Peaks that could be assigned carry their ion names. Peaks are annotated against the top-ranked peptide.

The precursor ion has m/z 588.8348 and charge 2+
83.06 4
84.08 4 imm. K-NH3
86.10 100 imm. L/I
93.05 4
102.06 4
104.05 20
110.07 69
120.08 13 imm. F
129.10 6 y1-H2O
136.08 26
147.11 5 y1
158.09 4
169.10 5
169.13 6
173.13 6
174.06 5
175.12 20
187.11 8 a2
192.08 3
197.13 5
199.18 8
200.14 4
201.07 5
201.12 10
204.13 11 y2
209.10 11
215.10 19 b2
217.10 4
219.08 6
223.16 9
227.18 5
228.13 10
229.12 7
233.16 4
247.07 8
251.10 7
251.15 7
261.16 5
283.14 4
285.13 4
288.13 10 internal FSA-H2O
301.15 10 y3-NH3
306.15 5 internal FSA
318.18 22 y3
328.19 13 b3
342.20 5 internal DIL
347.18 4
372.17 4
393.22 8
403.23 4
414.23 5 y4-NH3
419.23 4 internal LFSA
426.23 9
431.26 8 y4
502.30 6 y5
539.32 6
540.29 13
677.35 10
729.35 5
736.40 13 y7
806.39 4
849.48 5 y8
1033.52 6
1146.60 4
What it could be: {"VDILFSAINGK": 0.99}
Calculated mass: 1175.6550 Da | Cleavages seen: 8 of 10 | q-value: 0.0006 | Observed mass: 1175.655 Da | Residues the ladder does not order: V1-D2, F5-S6

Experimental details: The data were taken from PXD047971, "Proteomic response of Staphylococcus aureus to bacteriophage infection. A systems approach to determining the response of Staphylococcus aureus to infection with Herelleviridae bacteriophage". This sample is of Staphylococcus aureus origin. Experimental condition: strain: SA191REV (sequence type 239); material: cells; medium: LB. Peptides were generated by digestion with trypsin. The measurements were made on Q Exactive HF.